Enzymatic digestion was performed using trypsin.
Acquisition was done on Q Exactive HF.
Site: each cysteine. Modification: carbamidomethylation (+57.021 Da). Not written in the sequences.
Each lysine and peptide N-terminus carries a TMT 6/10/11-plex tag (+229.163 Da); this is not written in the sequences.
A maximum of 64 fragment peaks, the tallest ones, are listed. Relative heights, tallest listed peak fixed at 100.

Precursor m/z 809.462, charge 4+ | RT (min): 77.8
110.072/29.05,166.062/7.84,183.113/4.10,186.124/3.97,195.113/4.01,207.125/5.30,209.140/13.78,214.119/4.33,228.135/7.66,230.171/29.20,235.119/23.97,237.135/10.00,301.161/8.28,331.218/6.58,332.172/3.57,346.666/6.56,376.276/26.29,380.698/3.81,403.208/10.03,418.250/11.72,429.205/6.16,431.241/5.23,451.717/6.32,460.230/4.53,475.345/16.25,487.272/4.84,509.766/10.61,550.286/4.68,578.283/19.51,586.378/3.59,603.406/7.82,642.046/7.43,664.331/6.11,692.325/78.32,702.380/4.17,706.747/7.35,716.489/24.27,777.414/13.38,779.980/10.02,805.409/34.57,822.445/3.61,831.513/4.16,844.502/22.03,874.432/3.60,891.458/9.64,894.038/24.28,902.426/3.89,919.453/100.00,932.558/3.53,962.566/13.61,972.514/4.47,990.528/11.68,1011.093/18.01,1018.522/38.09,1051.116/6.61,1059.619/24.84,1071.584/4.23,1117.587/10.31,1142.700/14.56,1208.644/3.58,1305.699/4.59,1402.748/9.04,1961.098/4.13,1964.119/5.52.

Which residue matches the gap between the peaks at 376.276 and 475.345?
gap=99.069; residue=valine (V); residue mass=99.068

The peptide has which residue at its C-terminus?
Lysine (K).

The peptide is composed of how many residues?
Residue count: 24.

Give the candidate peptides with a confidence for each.
TSCNLNVVPPHVEFLRPLTDLQVK, probability 99%

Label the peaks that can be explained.
imm(H) (110.072), internal NV-28 (186.124), internal PP (195.113), internal PH-28 (207.125), internal HV-28 (209.140), internal NV (214.119), internal NL (228.135), whole tag (230.171), internal PH (235.119), internal HV (237.135), b1 (331.218), internal PPH (332.172), y1 (376.276), b2 (418.250), internal VPPH (431.241), y2 (475.345), a3 (550.286), b3 (578.283), y3-17 (586.378), y3 (603.406), y14^3 (642.046), a4 (664.331), b4 (692.325), y16^3 (706.747), y4 (716.489), a5 (777.414), y11^2 (779.980), b5 (805.409), y5 (831.513), y12^2 (844.502), a6 (891.458), y13^2 (894.038), b6-17 (902.426), b6 (919.453), y6 (932.558), y14^2 (962.566), a7 (990.528), y15^2 (1011.093), b7 (1018.522), y16^2 (1059.619), b8 (1117.587), y8 (1142.700)